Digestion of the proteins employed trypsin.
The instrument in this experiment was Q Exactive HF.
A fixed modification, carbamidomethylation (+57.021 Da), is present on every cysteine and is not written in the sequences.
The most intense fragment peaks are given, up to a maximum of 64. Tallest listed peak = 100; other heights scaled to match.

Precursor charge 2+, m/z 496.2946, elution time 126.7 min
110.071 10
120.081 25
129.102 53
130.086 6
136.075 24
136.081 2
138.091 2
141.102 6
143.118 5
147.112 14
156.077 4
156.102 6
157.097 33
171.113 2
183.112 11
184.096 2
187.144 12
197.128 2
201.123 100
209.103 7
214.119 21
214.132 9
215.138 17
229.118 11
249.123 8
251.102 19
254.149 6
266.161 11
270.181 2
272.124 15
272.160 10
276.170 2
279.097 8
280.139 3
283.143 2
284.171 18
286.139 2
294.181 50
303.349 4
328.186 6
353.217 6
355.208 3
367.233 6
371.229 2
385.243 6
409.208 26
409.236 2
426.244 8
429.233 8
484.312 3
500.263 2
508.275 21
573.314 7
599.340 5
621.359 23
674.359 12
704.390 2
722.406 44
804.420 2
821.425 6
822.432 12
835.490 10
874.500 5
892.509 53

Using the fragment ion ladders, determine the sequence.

With a charge of 2+, the precursor at m/z 496.2946 amounts to 990.575 Da as a neutral molecule.

From the C-terminus, the y series, with water plus one proton (19.018) as its origin:
y1 147.112: +128.094 = K
y2 294.181: +147.069 = F
y3 409.208: +115.027 = D
y4 508.275: +99.067 = V
y5 621.359: +113.084 = L/I
y6 722.406: +101.047 = T
y7 835.490: +113.084 = L/I
y8 892.509: +57.019 = G
Subtracting the last y ion from MH+: 99.07 = V

Starting from a proton (1.007), the b series reads from the N-terminus:
b? 157.097: +156.090 = possibly R, or G + V (order not shown)
b? 270.181: +113.084 = L/I
b? 371.229: +101.048 = T
b? 484.312: +113.083 = L/I

The matched sequence, VGLTLVDFK, has a theoretical mass of 990.575 Da. These steps cannot tell L from I.

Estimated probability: 99%
Peak assignments: imm F (120.08), a2 (129.10), y1-17 (130.09), int GL-28 (143.12), y1 (147.11), b2 (157.10), int GL (171.11), int LT-28 (187.14), int LT-18 (197.13), int LT (215.14), int GLT-18 (254.15), b3 (270.18), int GLT (272.16), y2-18 (276.17), y2 (294.18), int LVD (328.19), b4-18 (353.22), b4 (371.23), int GLTL (385.24), y3 (409.21), int TLVD (429.23), b5 (484.31), y4 (508.28), y5 (621.36), y6-18 (704.39), y6 (722.41), y7 (835.49), y8-18 (874.50), y8 (892.51)